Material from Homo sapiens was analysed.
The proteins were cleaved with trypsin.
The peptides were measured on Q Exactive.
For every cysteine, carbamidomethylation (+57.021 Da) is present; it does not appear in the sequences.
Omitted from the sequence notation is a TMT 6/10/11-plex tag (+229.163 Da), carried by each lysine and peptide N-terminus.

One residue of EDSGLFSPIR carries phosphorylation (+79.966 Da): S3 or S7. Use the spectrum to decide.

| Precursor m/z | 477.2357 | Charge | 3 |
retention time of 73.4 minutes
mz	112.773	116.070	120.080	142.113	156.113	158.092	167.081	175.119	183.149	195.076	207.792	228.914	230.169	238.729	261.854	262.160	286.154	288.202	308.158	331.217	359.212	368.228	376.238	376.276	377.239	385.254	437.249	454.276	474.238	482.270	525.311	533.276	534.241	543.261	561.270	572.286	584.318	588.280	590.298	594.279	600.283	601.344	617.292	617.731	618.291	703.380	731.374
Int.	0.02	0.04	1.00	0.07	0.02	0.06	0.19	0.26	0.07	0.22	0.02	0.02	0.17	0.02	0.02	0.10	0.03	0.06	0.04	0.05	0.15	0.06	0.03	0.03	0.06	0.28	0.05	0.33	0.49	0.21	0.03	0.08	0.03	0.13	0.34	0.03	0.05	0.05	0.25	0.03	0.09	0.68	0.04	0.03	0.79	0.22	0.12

Site assignment: S7 (EDSGLFS(ph)PIR). The modification must be on S7, not on S3, to fit b_3 at 561.270, b_4 at 618.291 and b_5 at 731.374.

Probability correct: 99%
Peak identities: y_1 = 175.12; y_2 = 288.20; y_3 = 385.25; b_1 = 359.21; b_2 = 474.24; b_3 = 561.27; b_4 = 618.29; b_5 = 731.37; y_1-NH3 = 158.09; y_3-NH3 = 368.23; y_4-H3PO4 = 454.28; y_4-H2O = 534.24; y_5-H3PO4 = 601.34; b_3-H2O = 543.26; b_4-H2O = 600.28; a_1 = 331.22; a_3 = 533.28; a_4 = 590.30; a_5 = 703.38; immonium F = 120.08; tag ion = 230.17